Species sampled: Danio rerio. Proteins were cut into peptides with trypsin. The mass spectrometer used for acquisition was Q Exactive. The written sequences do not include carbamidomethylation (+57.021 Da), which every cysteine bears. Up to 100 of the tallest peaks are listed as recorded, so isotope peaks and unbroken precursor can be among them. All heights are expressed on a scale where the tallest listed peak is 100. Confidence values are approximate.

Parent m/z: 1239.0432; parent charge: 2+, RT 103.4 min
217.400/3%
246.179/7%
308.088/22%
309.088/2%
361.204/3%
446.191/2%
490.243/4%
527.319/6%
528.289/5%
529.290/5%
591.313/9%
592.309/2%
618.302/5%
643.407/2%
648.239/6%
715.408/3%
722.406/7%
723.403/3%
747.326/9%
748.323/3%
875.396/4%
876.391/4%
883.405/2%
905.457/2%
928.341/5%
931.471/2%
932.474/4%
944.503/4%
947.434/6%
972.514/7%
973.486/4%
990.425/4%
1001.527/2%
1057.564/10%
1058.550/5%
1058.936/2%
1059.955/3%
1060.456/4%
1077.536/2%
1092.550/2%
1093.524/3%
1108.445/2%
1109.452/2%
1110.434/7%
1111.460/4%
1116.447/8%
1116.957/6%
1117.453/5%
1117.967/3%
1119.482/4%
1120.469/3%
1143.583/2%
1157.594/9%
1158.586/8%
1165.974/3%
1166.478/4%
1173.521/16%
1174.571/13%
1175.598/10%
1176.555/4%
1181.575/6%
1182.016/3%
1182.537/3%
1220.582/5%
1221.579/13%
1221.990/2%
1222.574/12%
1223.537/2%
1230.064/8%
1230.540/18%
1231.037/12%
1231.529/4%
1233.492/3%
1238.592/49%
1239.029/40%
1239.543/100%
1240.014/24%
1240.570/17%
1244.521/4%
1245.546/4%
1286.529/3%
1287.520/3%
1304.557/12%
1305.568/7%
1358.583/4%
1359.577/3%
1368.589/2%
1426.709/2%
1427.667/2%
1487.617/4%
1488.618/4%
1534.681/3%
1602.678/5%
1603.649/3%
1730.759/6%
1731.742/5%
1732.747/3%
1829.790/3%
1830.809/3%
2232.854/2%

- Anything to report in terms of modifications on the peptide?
  Modifications to report: none.

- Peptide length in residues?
  23 residues in total.

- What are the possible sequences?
  DKDSSDVKDENAPEAEEGAEDVK - 0.99

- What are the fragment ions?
  246.179: y2
361.204: y3
446.191: b4
490.243: y4
618.302: y6
648.239: b6
747.326: b7
748.323: b7 isotope
875.396: b8
947.434: y9
990.425: b9
1058.936: b20++
1059.955: y20++
1060.456: y20++ isotope
1108.445: y21-H2O++
1116.447: b21++
1116.957: b21++ isotope
1117.453: b21++ 2nd isotope
1119.482: b10
1165.974: b22++
1166.478: b22++ isotope
1173.521: y11
1230.540: precursor-NH3++
1231.037: precursor-NH3++ isotope
1231.529: precursor-NH3++ 2nd isotope
1233.492: b11
1239.029: precursor++
1286.529: b12-H2O
1287.520: b12-NH3
1304.557: b12
1305.568: b12 isotope
1358.583: y13
1359.577: y13 isotope
1487.617: y14
1488.618: y14 isotope
1602.678: y15
1730.759: b16
1829.790: y17
1830.809: y17 isotope